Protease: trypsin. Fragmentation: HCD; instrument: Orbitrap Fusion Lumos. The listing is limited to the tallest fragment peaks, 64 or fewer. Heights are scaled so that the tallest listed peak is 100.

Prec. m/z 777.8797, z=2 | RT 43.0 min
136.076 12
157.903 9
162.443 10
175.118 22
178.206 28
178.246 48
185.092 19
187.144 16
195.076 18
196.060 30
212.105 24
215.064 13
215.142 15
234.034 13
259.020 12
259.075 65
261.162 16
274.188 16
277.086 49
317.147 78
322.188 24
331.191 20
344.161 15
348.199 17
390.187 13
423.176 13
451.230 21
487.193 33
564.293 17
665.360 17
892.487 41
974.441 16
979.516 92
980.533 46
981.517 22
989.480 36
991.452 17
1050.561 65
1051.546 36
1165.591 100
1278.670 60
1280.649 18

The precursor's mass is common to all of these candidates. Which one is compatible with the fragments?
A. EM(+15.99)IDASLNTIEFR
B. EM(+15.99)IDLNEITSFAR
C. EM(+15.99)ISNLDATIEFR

The answer is A. Ion matches (b and y): 11 for A, 6 for B and 8 for C.

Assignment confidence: 0.99
Peaks accounted for: 175.118 is y1 | 259.075 is b2-H2O | 277.086 is b2 | 322.188 is y2 | 451.230 is y3 | 487.193 is b4-H2O | 665.360 is y5 | 892.487 is y7 | 979.516 is y8 | 991.452 is b9 | 1050.561 is y9 | 1165.591 is y10 | 1278.670 is y11